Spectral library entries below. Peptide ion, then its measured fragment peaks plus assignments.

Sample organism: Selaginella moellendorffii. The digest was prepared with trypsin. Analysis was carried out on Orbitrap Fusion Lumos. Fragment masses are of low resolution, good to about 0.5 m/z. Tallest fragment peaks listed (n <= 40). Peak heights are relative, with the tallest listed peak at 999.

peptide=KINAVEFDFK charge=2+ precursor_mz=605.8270
294.31 282 y2
474.45 97
555.57 104
556.40 117 y4
563.22 102
570.44 98
571.35 141
578.25 102
579.30 140
583.53 155
584.54 302
586.52 120
587.53 237
588.52 166
589.49 161
590.58 167
592.23 102
593.41 237
594.31 239
596.24 408
597.24 884 precursor-H2O(2+)
597.94 201
598.79 143
706.62 114
720.55 402
767.56 467 y6-NH3
768.59 210 y6-NH3+i
777.70 144
784.55 142 y6
802.63 119 b7
834.50 325
917.66 999 b8
918.66 431 b8+i
947.60 125
969.66 382 y8
970.74 204 y8+i
998.62 202
999.66 101
1064.74 100 b9
1082.80 337 y9
Confidence: very strong, 99%

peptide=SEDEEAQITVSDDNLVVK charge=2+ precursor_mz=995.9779
572.33 76 b5-H2O
771.54 83 b7-H2O
789.43 169 b7
802.63 128 y7
830.83 57 y15(2+)
884.58 158 b8-H2O
885.57 85
886.45 71
889.67 745 y8
890.57 240 y8+i
902.58 431 b8
903.62 101 b8+i
947.34 69
951.50 56
955.12 115
956.12 79
957.11 65
963.40 122
964.34 96
967.76 68
968.68 122
969.51 71
971.69 130 y9-NH3
977.78 223
978.88 76
979.94 75
1034.93 57
1084.66 333 b10-H2O
1085.67 71
1089.77 999 y10
1090.80 322 y10+i
1102.71 168 b10
1103.72 69 b10+i
1183.88 58
1189.92 59
1202.89 381 y11
1203.84 93 y11+i
1331.07 182 y12
1402.01 124 y13
1746.12 75 b16
Confidence: very strong, 99%

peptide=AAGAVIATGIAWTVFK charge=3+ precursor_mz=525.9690
288.35 241
294.28 269 y2
370.35 235 b5
377.08 201
413.37 400 b10(2+)
420.38 243
432.73 153
446.31 319
448.99 724 b11(2+)
464.57 174
475.57 180
484.60 184
494.44 209 y4
506.28 256
507.41 772
508.36 912
509.57 478
511.48 254
512.42 254
513.36 206
514.44 158
516.51 826
517.81 456
518.98 203
519.67 206
547.46 170 y10(2+)
559.57 182
604.24 230 y11(2+)
610.26 276
633.14 491 b14-H2O(2+)
635.56 149
653.74 150 y12(2+)
680.49 879 y5
681.71 338
708.67 999
712.60 404 b9
715.66 150 b15(2+)
717.47 148 y14(2+)
718.24 214
751.64 667 y6
Confidence: very strong, 99%

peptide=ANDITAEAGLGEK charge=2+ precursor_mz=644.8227
301.22 112 b3
327.39 72
482.08 117
503.44 91 y5
568.53 74 b6-H2O
569.65 73
574.47 108 y6
585.88 101
595.14 161
596.03 103
609.41 87 y12(2+)
611.75 85
612.72 75
613.72 117
614.75 103
620.31 76
624.64 106
626.58 247
627.40 343
628.50 185
629.58 179
630.66 84
632.04 114
633.15 302
634.74 242
635.71 999 precursor-H2O(2+)
636.46 413
638.34 90
698.31 88 b7-NH3
703.61 107 y7
774.58 160 y8
775.65 81 y8+i
806.28 75
875.56 572 y9
876.59 211 y9+i
880.12 72
915.61 94
962.70 432
963.67 100
1103.76 87 y11
Confidence: very strong, 99%

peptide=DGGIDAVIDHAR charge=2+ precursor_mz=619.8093
488.90 70
498.40 75 y4
510.00 53
515.10 59
525.73 71
526.44 55
533.62 288
534.35 57
555.64 88
562.41 203 y11(2+)
563.02 84
584.18 56
589.58 93
591.41 58
592.48 64
600.71 79
601.71 258
602.45 182
603.21 56
605.40 129
606.40 69
607.41 78
608.51 150
610.60 999 precursor-H2O(2+)
611.50 494
612.49 95
677.48 54
699.59 53
710.56 100 y6
711.56 70
748.57 66
781.61 166 y7
782.62 70 y7+i
799.81 84
805.47 84
821.23 86
863.72 57
896.63 291 y8
897.68 115 y8+i
976.79 89
Confidence: very strong, 99%

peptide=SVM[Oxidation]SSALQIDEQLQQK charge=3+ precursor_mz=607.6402
403.32 381 y3
410.72 344 b8(2+)
467.34 251 b9(2+)
501.47 399 y8(2+)
516.44 502 y4
520.29 337
521.29 265
524.55 257
549.47 384
556.24 432
556.90 516
557.66 506
586.41 279
589.54 459 b11(2+)
590.52 257
594.88 486
595.72 426
596.51 387
597.72 340
598.69 999
599.60 424
650.12 470
653.60 261 b12(2+)
689.55 287
692.55 279 b7
701.26 350
706.47 520
707.52 451
710.13 991 b13(2+)
714.81 299
737.08 280
773.69 413
802.70 262
818.24 999 y14(2+)
820.52 802 b8
821.47 308 b8+i
838.24 461 b15(2+)
888.60 574 y7
933.67 287 b9
1001.70 348 y8
Confidence: very strong, 99%